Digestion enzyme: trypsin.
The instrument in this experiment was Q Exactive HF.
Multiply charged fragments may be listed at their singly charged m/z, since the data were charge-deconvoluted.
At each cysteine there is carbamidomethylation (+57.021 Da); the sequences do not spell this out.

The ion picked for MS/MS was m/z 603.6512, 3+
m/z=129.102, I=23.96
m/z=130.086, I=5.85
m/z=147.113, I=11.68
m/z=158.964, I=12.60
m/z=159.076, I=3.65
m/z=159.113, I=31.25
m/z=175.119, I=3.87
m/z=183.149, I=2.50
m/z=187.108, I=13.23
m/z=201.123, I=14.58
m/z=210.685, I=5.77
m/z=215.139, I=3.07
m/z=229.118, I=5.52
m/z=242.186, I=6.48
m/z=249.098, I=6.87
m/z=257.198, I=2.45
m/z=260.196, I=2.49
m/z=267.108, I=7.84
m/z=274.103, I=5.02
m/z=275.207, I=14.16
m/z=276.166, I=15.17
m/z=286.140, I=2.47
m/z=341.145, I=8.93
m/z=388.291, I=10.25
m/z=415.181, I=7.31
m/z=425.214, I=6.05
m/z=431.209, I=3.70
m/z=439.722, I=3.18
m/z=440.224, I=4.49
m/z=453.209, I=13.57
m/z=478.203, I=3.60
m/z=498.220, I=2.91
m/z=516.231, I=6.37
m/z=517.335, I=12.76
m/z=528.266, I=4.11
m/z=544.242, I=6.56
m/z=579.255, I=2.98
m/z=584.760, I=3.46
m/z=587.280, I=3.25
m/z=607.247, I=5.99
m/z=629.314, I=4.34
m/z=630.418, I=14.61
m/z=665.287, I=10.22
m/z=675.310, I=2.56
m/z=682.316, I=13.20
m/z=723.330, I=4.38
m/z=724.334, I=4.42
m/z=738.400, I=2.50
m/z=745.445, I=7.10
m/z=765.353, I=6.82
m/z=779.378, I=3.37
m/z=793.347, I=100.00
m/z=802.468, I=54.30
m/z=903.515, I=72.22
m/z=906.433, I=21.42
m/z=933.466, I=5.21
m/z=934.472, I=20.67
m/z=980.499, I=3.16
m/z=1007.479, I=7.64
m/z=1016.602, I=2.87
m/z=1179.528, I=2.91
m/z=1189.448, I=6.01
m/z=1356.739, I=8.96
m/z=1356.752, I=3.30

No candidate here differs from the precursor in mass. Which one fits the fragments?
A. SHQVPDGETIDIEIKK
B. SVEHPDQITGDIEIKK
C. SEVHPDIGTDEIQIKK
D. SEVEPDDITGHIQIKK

B

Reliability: 0.99
Annotated peaks:
129.102	y1-H2O
130.086	y1-NH3
147.113	y1
159.076	internal TG
159.113	a2
187.108	b2
201.123	internal VE-CO
215.139	internal IT
229.118	internal VE
242.186	internal IK
249.098	internal EH-H2O
257.198	y2-H2O
267.108	internal EH
274.103	internal TGD
275.207	y2
286.140	internal GDI
341.145	internal PDQ
388.291	y3
415.181	internal GDIE
425.214	a4
453.209	b4
478.203	internal HPDQ
517.335	y4
630.418	y5
665.287	b6
738.400	y13-H2O(2+)
745.445	y6
765.353	a7
793.347	b7
802.468	y7
903.515	y8
906.433	b8
1007.479	b9
1016.602	y9
1179.528	b11
1356.739	y12